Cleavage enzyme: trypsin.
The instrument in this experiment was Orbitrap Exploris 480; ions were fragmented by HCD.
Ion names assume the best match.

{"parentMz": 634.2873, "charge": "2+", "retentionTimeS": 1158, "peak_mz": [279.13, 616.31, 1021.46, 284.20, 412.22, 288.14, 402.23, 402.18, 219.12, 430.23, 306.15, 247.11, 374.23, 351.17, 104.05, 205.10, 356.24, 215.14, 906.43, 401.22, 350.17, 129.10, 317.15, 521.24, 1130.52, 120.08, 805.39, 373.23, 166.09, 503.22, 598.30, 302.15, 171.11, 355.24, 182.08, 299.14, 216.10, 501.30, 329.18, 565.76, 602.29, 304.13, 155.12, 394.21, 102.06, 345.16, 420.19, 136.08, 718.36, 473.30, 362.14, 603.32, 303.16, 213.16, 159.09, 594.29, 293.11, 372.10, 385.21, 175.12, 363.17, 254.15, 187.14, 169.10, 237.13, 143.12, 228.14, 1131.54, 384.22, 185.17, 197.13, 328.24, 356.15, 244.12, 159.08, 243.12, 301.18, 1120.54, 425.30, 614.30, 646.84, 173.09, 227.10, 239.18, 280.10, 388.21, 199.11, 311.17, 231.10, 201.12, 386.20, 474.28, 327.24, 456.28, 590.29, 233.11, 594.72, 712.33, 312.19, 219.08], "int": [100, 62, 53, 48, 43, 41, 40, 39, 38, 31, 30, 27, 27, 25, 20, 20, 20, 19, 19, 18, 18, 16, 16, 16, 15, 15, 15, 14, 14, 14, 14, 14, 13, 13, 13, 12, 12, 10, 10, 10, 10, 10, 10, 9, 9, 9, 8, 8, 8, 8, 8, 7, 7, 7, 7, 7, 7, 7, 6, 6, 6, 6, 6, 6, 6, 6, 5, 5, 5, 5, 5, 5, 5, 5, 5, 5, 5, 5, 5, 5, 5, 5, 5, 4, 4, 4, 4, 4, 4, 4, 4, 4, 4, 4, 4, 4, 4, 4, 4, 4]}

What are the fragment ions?
m/z 175.12: y1+
m/z 474.28: y3+
m/z 603.32: y4+
m/z 718.36: y5+
m/z 805.39: y6+
m/z 906.43: y7+
m/z 1021.46: y8+
m/z 1120.54: y9+
m/z 247.11: b2+
m/z 362.14: b3+
m/z 456.28: y3-H2O+
m/z 219.12: a2+
m/z 602.29: precursor-CH4SO++
m/z 102.06: imm E
m/z 104.05: imm M
m/z 159.09: imm W

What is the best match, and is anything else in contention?
M[Oxidation]VDTSDEWIR [firm]

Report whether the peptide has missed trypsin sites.
Missed cleavages: none.